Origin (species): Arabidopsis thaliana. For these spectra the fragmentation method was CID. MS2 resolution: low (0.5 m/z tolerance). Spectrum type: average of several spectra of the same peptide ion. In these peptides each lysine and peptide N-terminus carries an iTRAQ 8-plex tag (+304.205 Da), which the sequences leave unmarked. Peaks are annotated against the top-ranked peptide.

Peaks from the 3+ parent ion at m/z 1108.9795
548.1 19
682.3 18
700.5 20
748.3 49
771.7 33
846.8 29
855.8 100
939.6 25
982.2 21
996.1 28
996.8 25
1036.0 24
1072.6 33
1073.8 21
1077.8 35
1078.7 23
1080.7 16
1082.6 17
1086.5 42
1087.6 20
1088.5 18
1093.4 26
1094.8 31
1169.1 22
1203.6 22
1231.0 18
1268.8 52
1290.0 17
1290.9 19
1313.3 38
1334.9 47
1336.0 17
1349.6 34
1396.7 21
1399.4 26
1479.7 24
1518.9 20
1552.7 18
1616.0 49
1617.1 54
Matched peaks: 700.5 y6, 771.7 y7 +A, 1334.9 y12, 1518.9 y14 +AI, 1616.0 y15 +P, 1094.8 b4, 548.1 b4(2+), 748.3 b8(2+), 855.8 b10(2+) +SQ, 939.6 b12(2+) +PA, 996.1 b13(2+) +I, 1077.8 b14(2+) +Y, 1313.3 b19(2+), 1268.8 b18-H2O(2+), 1072.6 y10 or y20(2+), 1336.0 y12 M+1, 1617.1 y15 M+1
Possible identities:
#1 EKLDSTVISQPAIYVTSLAAVELLR	fairly high, 90%
Modifications: only the fixed ones | Calculated monoisotopic mass: 3323.9166 Da | Residues whose order the peaks leave open: E1-D4, S5-I8, S9-Q10, V15-L18, A20-R25